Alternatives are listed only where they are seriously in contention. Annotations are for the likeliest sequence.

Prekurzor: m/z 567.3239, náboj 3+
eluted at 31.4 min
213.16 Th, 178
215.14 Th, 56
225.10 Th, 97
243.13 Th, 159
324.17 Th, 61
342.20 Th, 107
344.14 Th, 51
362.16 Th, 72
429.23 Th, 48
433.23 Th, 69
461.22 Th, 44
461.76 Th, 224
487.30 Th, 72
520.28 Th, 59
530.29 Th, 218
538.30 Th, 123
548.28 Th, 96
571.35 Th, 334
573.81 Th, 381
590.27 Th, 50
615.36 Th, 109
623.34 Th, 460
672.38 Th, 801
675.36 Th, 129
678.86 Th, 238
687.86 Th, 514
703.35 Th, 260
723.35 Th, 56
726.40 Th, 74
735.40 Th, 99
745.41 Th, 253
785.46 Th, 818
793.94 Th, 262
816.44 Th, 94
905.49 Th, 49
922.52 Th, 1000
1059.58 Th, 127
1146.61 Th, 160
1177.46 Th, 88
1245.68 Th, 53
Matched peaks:
y4 487.30
y5 615.36
y6 672.38
y7 785.46
y8 922.52
y8²⁺ 461.76
y9 1059.58
y9²⁺ 530.29
y10 1146.61
y10²⁺ 573.81
y11 1245.68
y11²⁺ 623.34
y12²⁺ 687.86
y14²⁺ 793.94
b2 213.16
y8-NH3 905.49
y12-H2O²⁺ 678.86
y13-H2O²⁺ 735.40
internal-LE-CO 215.14
internal-SH 225.10
internal-LE 243.13
internal-VSH 324.17
internal-VLE 342.20
internal-SHH-H2O 344.14
internal-SHH 362.16
internal-LEVS 429.23
internal-VSHH 461.22
Candidate: LVLEVSHHLGQNVVR
ID confidence: 99%
Other contenders: none in contention
Mods: none
Molecular formula: C75H126N24O21
Calculated monoisotopic mass: 1698.9529 Da
Explained intensity: 79%

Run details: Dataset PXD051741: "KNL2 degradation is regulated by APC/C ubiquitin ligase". Organism of origin: Arabidopsis thaliana. Sample details: extract: IgG bead affinity purification, in-gel tryptic digest. Proteins were cut into peptides with trypsin. Data were collected on maXis.